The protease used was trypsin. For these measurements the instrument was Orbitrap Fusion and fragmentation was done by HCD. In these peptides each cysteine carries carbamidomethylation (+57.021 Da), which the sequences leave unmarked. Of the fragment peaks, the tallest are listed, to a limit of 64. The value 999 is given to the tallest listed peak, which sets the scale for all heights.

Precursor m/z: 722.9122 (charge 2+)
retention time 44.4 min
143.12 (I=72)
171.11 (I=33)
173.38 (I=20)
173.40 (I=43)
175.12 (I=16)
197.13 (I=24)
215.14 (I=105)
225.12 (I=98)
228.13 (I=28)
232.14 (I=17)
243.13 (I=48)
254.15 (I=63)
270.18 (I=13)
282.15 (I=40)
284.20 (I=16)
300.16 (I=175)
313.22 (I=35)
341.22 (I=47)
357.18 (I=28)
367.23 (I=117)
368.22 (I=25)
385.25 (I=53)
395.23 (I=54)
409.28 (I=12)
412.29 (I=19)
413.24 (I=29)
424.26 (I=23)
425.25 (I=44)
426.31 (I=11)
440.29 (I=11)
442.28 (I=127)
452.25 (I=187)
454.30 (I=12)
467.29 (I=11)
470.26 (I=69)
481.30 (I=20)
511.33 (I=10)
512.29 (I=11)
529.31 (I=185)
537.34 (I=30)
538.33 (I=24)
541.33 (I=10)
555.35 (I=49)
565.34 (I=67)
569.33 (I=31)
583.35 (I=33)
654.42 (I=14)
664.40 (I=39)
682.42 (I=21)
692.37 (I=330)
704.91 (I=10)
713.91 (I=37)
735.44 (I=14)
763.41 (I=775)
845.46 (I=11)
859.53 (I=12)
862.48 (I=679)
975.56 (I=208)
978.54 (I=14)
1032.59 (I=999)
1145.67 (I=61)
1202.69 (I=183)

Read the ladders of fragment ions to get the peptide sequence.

Charge 2+ and m/z 722.9122 put the neutral mass of the precursor at 1443.810 Da.

y ladder as read from the C-terminus, with water plus a proton (19.018) as the base:
y1 175.12: +156.10 = R
y2 232.14: +57.02 = G
y4 442.28: +210.14 = a gap (could be L/I + P, in either order)
y5 529.31: +87.03 = S
y6 692.37: +163.06 = Y
y7 763.41: +71.04 = A
y8 862.48: +99.07 = V
y9 975.56: +113.08 = L/I
y10 1032.59: +57.03 = G
y11 1145.67: +113.08 = L/I
y12 1202.69: +57.02 = G
Gap from the last y ion to MH+: 242.13 = a gap (could be E + L/I, or K + N, in either order)

b series, N-terminal end first, starting from the mass of a proton (1.007):
b2 243.13: +242.12 = a gap (could be E + L/I, or K + N, in either order)
b3 300.16: +57.03 = G
b4 413.24: +113.08 = L/I
b5 470.26: +57.02 = G
b6 583.35: +113.09 = L/I
b7 682.42: +99.07 = V

These singly charged ions give only part of the sequence: {242.12}GLGLVAYS{210.14}GR. Mass does not tell L from I, so L stands for either.

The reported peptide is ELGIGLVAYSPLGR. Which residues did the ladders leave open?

242.12 Da is EL, whose residues add up to 242.127.
210.14 Da is PL, whose residues add up to 210.137.
Whole peptide: calculated 1443.809 Da, measured 1443.810.

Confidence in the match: almost certain
Interpreted peaks: 143.12: int LG-CO; 171.11: int LG; 175.12: y1; 215.14: a2; 225.12: b2-H2O; 228.13: int GIG; 232.14: y2; 243.13: b2; 270.18: int GLV; 282.15: b3-H2O; 284.20: int LGI; 300.16: b3; 341.22: int LGIG; 385.25: a4; 395.23: b4-H2O; 413.24: b4; 425.25: y4-NH3; 442.28: y4; 452.25: b5-H2O; 470.26: b5; 512.29: y5-NH3; 529.31: y5; 555.35: a6; 565.34: b6-H2O; 583.35: b6; 654.42: a7; 664.40: b7-H2O; 682.42: b7; 692.37: y6; 713.91: prec-H2O 2+; 735.44: b8-H2O; 763.41: y7; 862.48: y8; 975.56: y9; 1032.59: y10; 1145.67: y11; 1202.69: y12